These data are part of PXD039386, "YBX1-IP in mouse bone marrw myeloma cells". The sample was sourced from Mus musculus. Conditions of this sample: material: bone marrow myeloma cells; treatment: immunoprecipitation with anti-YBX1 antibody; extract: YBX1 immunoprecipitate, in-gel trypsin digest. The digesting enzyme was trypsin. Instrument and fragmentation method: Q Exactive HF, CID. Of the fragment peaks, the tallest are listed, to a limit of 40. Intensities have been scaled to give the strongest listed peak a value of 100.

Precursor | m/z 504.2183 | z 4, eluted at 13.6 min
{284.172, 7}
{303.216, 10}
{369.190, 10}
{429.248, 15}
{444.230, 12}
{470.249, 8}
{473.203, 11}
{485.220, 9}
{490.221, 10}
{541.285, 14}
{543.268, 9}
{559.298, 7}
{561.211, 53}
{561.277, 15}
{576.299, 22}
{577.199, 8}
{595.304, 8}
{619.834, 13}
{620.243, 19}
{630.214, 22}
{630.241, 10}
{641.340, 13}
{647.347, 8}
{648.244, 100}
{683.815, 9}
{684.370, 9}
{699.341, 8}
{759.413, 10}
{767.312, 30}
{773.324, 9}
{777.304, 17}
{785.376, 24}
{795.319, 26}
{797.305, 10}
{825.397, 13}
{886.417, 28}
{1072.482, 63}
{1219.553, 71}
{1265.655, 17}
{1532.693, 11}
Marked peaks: y2+ +HK (284.172) | y4+ +NY (561.277) | y6+ +SH (785.376) | y7+ +T (886.417) | y9+ +GE (1072.482) | y10+ +F (1219.553) | y11++ +F (683.815) | y12+++ +S (485.220) | b4+ (561.211) | b5+ +S (648.244) | b6+ +F (795.319) | y4-H2O+ (543.268) | b5-H2O+ (630.241) | b6-H2O+ (777.304) | a5+ (620.243) | a6+ (767.312)
Peptide call: C(+57.02)REDSFFGETSHNYHK
Certainty: 0.99
PTMs: carbamidomethylation on C1 | Molecular formula: C86H120N26O29S | Explained intensity: 64% | Bond coverage: 8 of 15 | Protein: Matrin-3 (Matr3, Q4FJT0) | Location: 230-245 | Taxon: Mus musculus | Observed mass: 2012.844 Da | Order taken from the database: C1-D4, G8-E9, S11-H12, N13-Y14, H15-K16